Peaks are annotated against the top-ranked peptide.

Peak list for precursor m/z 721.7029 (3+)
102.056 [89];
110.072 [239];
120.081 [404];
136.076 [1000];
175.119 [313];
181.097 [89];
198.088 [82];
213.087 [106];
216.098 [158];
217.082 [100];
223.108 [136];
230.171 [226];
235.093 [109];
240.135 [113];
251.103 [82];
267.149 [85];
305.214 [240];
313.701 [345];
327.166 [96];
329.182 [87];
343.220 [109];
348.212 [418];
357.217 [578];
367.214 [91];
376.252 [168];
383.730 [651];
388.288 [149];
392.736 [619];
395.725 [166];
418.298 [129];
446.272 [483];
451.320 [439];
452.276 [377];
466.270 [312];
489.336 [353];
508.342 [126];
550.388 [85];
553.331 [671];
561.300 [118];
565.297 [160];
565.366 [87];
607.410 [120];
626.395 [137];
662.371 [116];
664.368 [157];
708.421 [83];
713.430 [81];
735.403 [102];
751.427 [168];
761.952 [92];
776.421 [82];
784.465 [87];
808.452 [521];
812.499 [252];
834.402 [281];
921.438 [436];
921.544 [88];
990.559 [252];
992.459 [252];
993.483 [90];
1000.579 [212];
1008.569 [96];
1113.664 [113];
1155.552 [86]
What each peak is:
y1 +R 175.119
y4 +GTI 446.272
y5 +D 561.300
y8 +GSE 834.402
y9 +S 921.438
y10 +A 992.459
b1 +[TMTpro]-F 452.276
b2 +T 553.331
b4 +PT 751.427
b5 +G 808.452
b6 +L 921.544
b7 +S 1008.569
b7-H2O 990.559
int. ASG-H2O 198.088
int. ASG 216.098
E immonium 102.056
F immonium 120.081
Y immonium 136.076
whole tag 305.214
Suggested sequence: [TMTpro]-FTPTGLSYASGSEDGTIR
Confidence: secure, 99%
Mods: a TMTpro tag on the N-terminus; Formula: C88[13C]7H148N22[15N]2O33; Theoretical neutral mass: 2162.0816 Da; Error: +2.4 ppm; Explained intensity: 42%; Cleavages seen: 12 of 17

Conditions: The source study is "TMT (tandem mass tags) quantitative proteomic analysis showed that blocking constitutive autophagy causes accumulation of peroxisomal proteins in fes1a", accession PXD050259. The material is from Arabidopsis thaliana. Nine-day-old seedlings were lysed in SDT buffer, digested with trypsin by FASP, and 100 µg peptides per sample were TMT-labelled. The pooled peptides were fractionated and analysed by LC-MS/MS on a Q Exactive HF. The sample: material: seedlings; medium: MS solid medium. The protein sample was treated with trypsin for digestion. Acquired on Q Exactive HF with HCD.